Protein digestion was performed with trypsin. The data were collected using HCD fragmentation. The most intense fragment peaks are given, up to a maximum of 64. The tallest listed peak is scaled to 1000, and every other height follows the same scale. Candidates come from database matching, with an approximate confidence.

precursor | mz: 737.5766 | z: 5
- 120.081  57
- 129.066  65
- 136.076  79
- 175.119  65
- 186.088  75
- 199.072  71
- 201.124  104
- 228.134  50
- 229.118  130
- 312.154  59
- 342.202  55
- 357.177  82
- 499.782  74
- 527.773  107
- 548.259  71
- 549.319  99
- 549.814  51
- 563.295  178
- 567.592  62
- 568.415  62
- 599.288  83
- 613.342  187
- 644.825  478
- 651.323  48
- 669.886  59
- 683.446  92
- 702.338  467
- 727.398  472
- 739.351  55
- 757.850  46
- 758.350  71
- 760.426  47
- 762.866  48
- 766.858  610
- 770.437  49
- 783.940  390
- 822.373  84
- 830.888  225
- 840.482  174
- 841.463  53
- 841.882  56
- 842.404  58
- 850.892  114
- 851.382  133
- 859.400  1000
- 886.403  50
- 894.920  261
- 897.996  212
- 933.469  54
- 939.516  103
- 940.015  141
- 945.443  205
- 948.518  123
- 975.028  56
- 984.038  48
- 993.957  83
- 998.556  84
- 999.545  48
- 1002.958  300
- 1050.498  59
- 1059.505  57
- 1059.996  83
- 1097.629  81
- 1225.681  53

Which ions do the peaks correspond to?
| m/z | ion |
|---|---|
| 175.119 | y1 +R |
| 599.288 | y4 +NYF |
| 527.773 | y8^2+ |
| 563.295 | y9^2+ +A |
| 644.825 | y10^2+ +Y |
| 702.338 | y11^2+ +D |
| 766.858 | y12^2+ +E |
| 830.888 | y13^2+ +Q |
| 859.400 | y14^2+ +G |
| 894.920 | y15^2+ +A |
| 945.443 | y16^2+ +T |
| 1002.958 | y17^2+ +D |
| 1059.505 | y18^2+ +L |
| 568.415 | b5 |
| 683.446 | b6 +D |
| 998.556 | b9 +GEE |
| 499.782 | b9^2+ |
| 1097.629 | b10 +V |
| 549.319 | b10^2+ |
| 1225.681 | b11 +Q |
| 613.342 | b11^2+ |
| 669.886 | b12^2+ +I |
| 727.398 | b13^2+ +D |
| 783.940 | b14^2+ +I |
| 840.482 | b15^2+ +L |
| 897.996 | b16^2+ +D |
| 948.518 | b17^2+ +T |
| 984.038 | b18^2+ +A |
| 757.850 | y12-H2O^2+ |
| 758.350 | y12-NH3^2+ |
| 822.373 | y13-NH3^2+ |
| 850.892 | y14-NH3^2+ |
| 886.403 | y15-NH3^2+ |
| 993.957 | y17-H2O^2+ |
| 1050.498 | y18-H2O^2+ |
| 939.516 | b17-H2O^2+ |
| 940.015 | b17-NH3^2+ |
| 975.028 | b18-H2O^2+ |
| 129.066 | internal-AG |
| 186.088 | internal-GQ |
| 201.124 | internal-LD-CO |
| 228.134 | internal-VQ |
| 229.118 | internal-LD |
| 342.202 | internal-IDI |
| 357.177 | internal-EVQ |
| 120.081 | imm F |
| 136.076 | imm Y |

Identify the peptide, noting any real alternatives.
1. KKVVLDGEEVQIDILDTAGQEDYAAIRDNYFR | secure, 99%

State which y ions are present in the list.
y1, y4, y8, y9, y10, y11, y12, y13, y14, y15, y16, y17 and y18.